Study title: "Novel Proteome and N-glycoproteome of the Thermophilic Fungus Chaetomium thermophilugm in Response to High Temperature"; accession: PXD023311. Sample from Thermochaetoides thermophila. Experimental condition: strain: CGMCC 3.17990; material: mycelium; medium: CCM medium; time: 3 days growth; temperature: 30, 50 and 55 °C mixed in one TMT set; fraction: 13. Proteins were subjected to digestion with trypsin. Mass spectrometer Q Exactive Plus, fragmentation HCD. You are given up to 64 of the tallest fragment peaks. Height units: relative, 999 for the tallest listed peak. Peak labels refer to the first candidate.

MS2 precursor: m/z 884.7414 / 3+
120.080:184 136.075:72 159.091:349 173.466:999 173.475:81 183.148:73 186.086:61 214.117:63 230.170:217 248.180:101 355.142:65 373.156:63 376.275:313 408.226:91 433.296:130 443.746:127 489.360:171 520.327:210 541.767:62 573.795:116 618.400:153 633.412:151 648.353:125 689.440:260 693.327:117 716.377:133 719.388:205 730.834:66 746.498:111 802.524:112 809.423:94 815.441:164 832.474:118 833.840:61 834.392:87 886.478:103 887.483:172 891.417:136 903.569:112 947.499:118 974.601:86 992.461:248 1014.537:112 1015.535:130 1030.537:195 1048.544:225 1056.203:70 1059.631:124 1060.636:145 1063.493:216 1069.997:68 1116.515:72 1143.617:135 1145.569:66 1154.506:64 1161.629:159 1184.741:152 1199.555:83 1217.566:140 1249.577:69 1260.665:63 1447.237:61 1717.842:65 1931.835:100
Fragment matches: [(834.392, "y8+"), (891.417, "y9+"), (992.461, "y10+"), (1063.493, "y11+"), (1249.577, "y12+"), (809.423, "b5+"), (1116.515, "b7+"), (1217.566, "b8+"), (1199.555, "b8-H2O+"), (120.080, "imm(F)"), (136.075, "imm(Y)"), (159.091, "imm(W)"), (230.170, "tag ion")]
Candidate peptides: {"(tmt)-YLDSTFC(cam)TWWATGGSTSETPR": "probable"}
Modifications: a TMT 6/10/11-plex tag on the N-terminus and carbamidomethylation on C7; Molecular formula: C115[13C]4H171N28[15N]O38S; Calculated mass: 2651.2165 Da; Explained intensity: 22%; Cleavages seen: 8 of 20
Likely co-fragmented peptide: (tmt)-GSDINVAQMIAC(cam)VGQQIISGK(tmt), charge 3, m/z 883.15; its peaks: y1+ 376.275, y2+ 433.296, y3+ 520.327, y4+ 633.412, b5+ 716.377, y5+ 746.498, b6+ 815.441, b7+ 886.478, b8+ 1014.537, y8+ 1059.631